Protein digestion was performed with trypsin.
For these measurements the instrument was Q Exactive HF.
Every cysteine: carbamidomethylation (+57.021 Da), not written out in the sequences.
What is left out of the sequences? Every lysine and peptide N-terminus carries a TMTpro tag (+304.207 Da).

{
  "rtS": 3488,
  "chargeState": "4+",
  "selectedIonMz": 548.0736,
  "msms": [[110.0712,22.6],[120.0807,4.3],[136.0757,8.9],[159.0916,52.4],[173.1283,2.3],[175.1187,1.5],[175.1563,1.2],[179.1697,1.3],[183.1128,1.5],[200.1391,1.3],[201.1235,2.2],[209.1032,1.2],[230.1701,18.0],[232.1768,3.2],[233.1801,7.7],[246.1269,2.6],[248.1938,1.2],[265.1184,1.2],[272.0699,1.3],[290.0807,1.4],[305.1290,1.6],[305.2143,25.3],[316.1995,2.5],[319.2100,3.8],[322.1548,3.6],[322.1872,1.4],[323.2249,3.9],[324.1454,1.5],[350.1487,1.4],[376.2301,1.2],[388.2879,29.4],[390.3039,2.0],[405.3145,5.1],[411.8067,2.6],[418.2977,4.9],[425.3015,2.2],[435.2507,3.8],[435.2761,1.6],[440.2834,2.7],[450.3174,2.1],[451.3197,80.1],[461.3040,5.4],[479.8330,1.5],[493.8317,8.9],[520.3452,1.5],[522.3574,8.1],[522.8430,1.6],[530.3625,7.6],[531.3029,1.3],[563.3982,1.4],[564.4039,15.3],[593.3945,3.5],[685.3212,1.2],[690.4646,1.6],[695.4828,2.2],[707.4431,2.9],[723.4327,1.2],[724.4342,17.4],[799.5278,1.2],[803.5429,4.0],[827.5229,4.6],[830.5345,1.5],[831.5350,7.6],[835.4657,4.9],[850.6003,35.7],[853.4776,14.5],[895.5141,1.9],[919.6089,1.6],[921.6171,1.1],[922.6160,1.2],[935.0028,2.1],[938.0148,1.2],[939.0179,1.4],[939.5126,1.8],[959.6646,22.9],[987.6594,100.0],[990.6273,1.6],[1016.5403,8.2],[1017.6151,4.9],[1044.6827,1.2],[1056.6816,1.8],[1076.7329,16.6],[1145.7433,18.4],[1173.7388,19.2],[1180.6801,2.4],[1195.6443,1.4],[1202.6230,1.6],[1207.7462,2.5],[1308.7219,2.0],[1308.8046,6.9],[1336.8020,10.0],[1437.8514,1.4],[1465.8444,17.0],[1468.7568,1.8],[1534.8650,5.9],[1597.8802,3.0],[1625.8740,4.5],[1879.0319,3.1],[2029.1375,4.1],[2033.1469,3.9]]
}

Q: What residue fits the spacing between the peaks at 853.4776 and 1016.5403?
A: The difference is 163.0627, which corresponds to tyrosine (Y), residue mass 163.0633.

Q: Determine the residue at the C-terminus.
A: Lysine (K)

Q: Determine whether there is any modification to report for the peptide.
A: None.

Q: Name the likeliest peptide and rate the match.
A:
1. LKHWYECLK 99%

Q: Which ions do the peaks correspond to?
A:
* 987.6594 = b3+
* 451.3197 = y1+
* 159.0916 = imm. W
* 850.6003 = b2+
* 305.2143 = intact tag
* 959.6646 = a3+
* 110.0712 = imm. H
* 1173.7388 = b4+
* 1145.7433 = a4+
* 724.4342 = y3+
* 1465.8444 = b6+
* 564.4039 = y2+
* 853.4776 = y4+
* 1336.8020 = b5+
* 136.0757 = imm. Y
* 1016.5403 = y5+
* 1308.8046 = a5+
* 418.2977 = b1+
* 835.4657 = y4-H2O+
* 1625.8740 = b7+
* 322.1548 = int WY-CO
* 1597.8802 = a7+
* 390.3039 = a1+
* 1202.6230 = y6+
* 324.1454 = int HW
* 350.1487 = int WY
* 1437.8514 = a6+
* 290.0807 = int EC
* 272.0699 = int EC-H2O

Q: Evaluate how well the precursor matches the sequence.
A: The expected m/z is 548.0735, making the error +0.2 ppm.

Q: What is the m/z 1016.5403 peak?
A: m/z 1016.5403 is assigned as y5+, that is, the last 5 residues (YECLK), charge 1+.